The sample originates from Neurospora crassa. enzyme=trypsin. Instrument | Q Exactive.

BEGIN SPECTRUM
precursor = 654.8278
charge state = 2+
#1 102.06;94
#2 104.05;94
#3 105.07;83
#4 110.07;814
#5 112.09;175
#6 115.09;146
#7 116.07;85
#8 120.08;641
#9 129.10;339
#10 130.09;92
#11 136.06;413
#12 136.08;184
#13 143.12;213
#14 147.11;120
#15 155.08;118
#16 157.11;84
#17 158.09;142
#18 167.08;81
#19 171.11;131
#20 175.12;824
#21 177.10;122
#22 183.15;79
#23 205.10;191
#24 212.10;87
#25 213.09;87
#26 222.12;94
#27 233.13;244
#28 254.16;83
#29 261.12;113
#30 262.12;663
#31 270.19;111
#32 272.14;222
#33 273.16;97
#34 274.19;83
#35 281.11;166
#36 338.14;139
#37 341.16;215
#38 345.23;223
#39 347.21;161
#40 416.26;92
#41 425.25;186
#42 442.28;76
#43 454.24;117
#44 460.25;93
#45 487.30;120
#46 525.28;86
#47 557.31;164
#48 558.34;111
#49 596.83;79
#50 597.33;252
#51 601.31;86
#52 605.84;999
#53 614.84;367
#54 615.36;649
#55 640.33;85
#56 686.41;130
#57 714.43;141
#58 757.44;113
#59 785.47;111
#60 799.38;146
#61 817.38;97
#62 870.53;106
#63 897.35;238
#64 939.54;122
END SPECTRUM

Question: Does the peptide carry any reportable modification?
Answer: The answer is yes: phosphorylation on S3.

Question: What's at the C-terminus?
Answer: R (arginine).

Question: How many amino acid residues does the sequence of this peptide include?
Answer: Length: 11 residues.

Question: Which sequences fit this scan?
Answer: RDS(ph)IAPFPGLR
Confidence: 0.99
Other contenders: nothing close

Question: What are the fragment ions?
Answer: 112.09 (immonium R-NH3), 120.08 (immonium F), 157.11 (y1-H2O), 158.09 (y1-NH3), 175.12 (y1), 272.14 (b2), 341.16 (b3-H3PO4), 345.23 (y3), 425.25 (y4-NH3), 442.28 (y4), 605.84 (precursor-H3PO4²⁺), 686.41 (y6), 757.44 (y7), 870.53 (y8), 939.54 (y9-H3PO4)

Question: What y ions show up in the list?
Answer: y1, y3, y4, y6, y7 and y8.

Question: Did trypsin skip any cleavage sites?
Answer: Yes; the enzyme missed 1, after R1.